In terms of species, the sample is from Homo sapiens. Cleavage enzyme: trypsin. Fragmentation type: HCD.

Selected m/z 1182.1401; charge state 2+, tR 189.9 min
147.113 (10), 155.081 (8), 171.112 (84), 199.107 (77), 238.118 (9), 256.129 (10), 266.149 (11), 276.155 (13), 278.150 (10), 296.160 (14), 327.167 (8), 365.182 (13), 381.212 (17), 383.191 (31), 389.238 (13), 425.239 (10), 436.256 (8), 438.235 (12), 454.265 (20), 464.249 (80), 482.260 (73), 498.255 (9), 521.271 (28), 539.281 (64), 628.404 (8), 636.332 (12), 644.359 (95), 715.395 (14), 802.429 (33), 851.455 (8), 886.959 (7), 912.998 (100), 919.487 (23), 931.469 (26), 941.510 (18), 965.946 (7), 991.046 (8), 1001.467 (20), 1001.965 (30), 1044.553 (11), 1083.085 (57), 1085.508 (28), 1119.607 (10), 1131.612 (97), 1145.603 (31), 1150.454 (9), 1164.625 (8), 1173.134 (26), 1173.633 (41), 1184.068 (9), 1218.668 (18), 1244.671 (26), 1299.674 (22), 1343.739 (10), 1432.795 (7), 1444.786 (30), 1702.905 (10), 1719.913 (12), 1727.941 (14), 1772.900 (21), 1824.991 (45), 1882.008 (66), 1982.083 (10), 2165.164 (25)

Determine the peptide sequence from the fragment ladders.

The precursor has m/z 1182.1401 and charge 2+, which gives a neutral mass of 2362.266 Da.

We read the y series from the C-terminus, starting from water plus a proton (19.018):
y1 147.113: +128.095 = K
y2 276.155: +129.042 = E
y3 389.238: +113.083 = L/I
y 644.359: +255.121 = an open gap
y 715.395: +71.036 = A
y 802.429: +87.034 = S
y 931.469: +129.040 = E
y 1044.553: +113.084 = L/I
y 1145.603: +101.050 = T
y 1244.671: +99.068 = V
y 1343.739: +99.068 = V
y 1444.786: +101.047 = T
y 1727.941: +283.155 = an open gap
y 1824.991: +97.050 = P
y 1882.008: +57.017 = G
y 2165.164: +283.156 = an open gap
Whole peptide (MH+) minus the last y ion: 198.11 = maybe P + T; order not shown

b series (read from the N-terminus; start 1.007, a proton):
b2 199.107: +198.100 = maybe P + T; order not shown
b3 296.160: +97.053 = P
b4 383.191: +87.031 = S
b5 482.260: +99.069 = V
b6 539.281: +57.021 = G
b7 636.332: +97.051 = P
b 919.487: +283.155 = an open gap
b 1119.607: +200.120 = maybe L/I + S, or T + V; order not shown
b 1218.668: +99.061 = V
b 1432.795: +214.127 = maybe L/I + T; order not shown
b 1719.913: +287.118 = maybe T + W; order not shown

Result: <gap 198.100>PSVGP<gap 283.155>TVVTLESA<gap 255.121>LEK, incomplete where a mass is shown. Any L could be I.

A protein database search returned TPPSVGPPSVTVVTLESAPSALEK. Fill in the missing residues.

198.100 = TP (calculated 198.100)
283.155 = PSV (calculated 283.153)
255.121 = PSA (calculated 255.122)
Whole peptide: calculated 2362.263 Da, measured 2362.266.

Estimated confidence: 99%
Peak annotations: y1 at 147.113; y2 at 276.155; y3 at 389.238; y6 at 644.359; y7 at 715.395; y8 at 802.429; y9 at 931.469; y10 at 1044.553; y11 at 1145.603; y12 at 1244.671; y13 at 1343.739; y14 at 1444.786; y17 at 1727.941; y18 at 1824.991; y18++ at 912.998; y19 at 1882.008; y19++ at 941.510; y20++ at 991.046; y22 at 2165.164; y22++ at 1083.085; y23++ at 1131.612; b2 at 199.107; b3 at 296.160; b4 at 383.191; b5 at 482.260; b6 at 539.281; b7 at 636.332; b10 at 919.487; b12 at 1119.607; b13 at 1218.668; b15 at 1432.795; b18 at 1719.913; b3-H2O at 278.150; b4-H2O at 365.182; b5-H2O at 464.249; b6-H2O at 521.271; a2 at 171.112; a5 at 454.265; p-H2O++ at 1173.134; p-NH3++ at 1173.633; internal GP at 155.081; internal SAP-H2O at 238.118; internal SAP at 256.129; internal APSA at 327.167; internal PPSV at 381.212; internal PPSVG at 438.235; internal PSALE at 498.255